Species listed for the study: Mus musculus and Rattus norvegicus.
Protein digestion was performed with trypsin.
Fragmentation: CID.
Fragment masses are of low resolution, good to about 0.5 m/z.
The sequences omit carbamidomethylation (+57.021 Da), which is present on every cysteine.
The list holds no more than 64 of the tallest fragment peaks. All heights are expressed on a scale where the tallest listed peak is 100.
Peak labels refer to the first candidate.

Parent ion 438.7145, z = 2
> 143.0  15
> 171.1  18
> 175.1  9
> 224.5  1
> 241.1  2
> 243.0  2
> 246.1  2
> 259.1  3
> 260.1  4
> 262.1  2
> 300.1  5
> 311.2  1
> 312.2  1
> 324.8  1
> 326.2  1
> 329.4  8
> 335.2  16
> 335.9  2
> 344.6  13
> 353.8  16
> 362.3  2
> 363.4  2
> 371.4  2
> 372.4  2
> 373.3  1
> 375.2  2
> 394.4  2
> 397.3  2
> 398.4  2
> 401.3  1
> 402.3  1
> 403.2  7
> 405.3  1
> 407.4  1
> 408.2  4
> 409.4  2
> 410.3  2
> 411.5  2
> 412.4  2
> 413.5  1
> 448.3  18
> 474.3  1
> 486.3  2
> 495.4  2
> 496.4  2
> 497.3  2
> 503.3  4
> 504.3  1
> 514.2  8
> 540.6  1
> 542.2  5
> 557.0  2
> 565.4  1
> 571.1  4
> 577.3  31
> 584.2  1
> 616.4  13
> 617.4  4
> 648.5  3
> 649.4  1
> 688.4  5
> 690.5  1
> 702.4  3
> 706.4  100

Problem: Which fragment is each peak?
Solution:
- 175.1: y1 +R
- 335.2: y2 +C
- 448.3: y3 +L
- 577.3: y4 +E
- 706.4: y5 +E
- 353.8: y5^2
- 403.2: y6^2 +V
- 171.1: b2 +AV
- 300.1: b3 +E
- 542.2: b5 +EL
- 702.4: b6 +C
- 688.4: y5-H2O
- 344.6: y5-H2O^2
- 143.0: a2

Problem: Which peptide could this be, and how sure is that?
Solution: AVEELCR (99%)

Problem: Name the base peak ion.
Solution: The ion observed at m/z 706.4 is y5. It represents the last 5 residues (EELCR), charge 1+.

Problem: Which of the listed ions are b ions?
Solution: b2, b3, b5 and b6.